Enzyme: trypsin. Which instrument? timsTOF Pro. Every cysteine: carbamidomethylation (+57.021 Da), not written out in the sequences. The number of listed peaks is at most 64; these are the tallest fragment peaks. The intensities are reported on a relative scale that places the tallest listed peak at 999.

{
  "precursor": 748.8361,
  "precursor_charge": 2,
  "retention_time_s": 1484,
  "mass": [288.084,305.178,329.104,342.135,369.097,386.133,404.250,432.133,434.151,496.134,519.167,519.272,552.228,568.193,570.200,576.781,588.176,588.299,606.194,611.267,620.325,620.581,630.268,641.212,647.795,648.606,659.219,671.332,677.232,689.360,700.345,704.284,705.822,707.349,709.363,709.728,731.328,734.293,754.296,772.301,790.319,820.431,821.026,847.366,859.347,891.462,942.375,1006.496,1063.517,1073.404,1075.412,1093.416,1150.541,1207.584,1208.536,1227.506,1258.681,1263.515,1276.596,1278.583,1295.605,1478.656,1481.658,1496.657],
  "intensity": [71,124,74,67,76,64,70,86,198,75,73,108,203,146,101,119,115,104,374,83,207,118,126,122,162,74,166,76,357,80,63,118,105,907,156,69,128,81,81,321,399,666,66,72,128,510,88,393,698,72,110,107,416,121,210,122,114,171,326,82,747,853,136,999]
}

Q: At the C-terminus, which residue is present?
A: Lysine, K.

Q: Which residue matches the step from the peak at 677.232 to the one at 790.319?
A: Gap of 113.087 observed, consistent with residue mass 113.084 for leucine or isoleucine (L/I).

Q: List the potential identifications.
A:
- SDSGSGDALSTDVASK (near certain)

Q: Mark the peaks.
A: 1496.657 [parent] | 707.349 [y7] | 1063.517 [y11] | 820.431 [y8] | 891.462 [y9] | 1150.541 [y12] | 790.319 [b9] | 1006.496 [y10] | 606.194 [b7] | 677.232 [b8] | 1276.596 [y14-H2O] | 772.301 [b9-H2O] | 620.325 [y6] | 434.151 [b5] | 1263.515 [b14] | 659.219 [b8-H2O] | 647.795 [y14 2+] | 859.347 [b10-H2O] | 305.178 [y3] | 1207.584 [y13] | 588.176 [b7-H2O] | 1075.412 [b12-H2O] | 519.272 [y5] | 1093.416 [b12] | 329.104 [b4-H2O] | 404.250 [y4]

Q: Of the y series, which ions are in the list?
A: y3, y4, y5, y6, y7, y8, y9, y10, y11, y12, y13 and y14.

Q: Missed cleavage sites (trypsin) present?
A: No missed cleavages.

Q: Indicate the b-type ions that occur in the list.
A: b5, b7, b8, b9, b12 and b14.